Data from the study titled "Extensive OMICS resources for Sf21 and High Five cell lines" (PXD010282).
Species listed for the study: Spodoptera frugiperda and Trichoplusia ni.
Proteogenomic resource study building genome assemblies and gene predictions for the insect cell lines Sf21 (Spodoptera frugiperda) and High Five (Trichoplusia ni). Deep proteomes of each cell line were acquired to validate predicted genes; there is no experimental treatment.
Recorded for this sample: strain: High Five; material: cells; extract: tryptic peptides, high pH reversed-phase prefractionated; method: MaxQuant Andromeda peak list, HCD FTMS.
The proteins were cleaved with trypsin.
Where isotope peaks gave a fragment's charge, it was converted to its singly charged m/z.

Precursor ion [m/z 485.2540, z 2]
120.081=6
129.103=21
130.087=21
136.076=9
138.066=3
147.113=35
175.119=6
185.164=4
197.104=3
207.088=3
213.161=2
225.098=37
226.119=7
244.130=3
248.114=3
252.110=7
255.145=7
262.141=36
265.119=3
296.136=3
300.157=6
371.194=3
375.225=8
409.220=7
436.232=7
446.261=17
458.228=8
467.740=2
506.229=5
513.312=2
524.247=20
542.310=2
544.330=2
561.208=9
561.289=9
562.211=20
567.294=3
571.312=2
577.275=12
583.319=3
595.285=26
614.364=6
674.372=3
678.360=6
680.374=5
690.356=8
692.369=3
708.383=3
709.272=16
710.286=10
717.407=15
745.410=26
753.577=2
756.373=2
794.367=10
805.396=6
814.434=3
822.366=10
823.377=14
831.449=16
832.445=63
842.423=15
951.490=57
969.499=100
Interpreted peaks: [(147.11, "y1 +K"), (262.14, "y2 +D"), (375.23, "y3 +L"), (446.26, "y4 +A"), (561.29, "y5 +D"), (674.37, "y6 +I"), (745.41, "y7 +A"), (832.45, "y8 +S"), (225.10, "b2 +HS"), (296.14, "b3 +A"), (409.22, "b4 +I"), (524.25, "b5 +D"), (595.29, "b6 +A"), (129.10, "y1-H2O"), (130.09, "y1-NH3"), (244.13, "y2-H2O"), (814.43, "y8-H2O"), (207.09, "b2-H2O"), (577.28, "b6-H2O"), (690.36, "b7-H2O"), (197.10, "a2"), (567.29, "a6"), (969.50, "precursor"), (300.16, "AID internal"), (371.19, "AIDA internal")]
Interpretation: HSAIDALDK
Confidence in the match: near certain, 99%
Alternatives: n/a
PTMs: none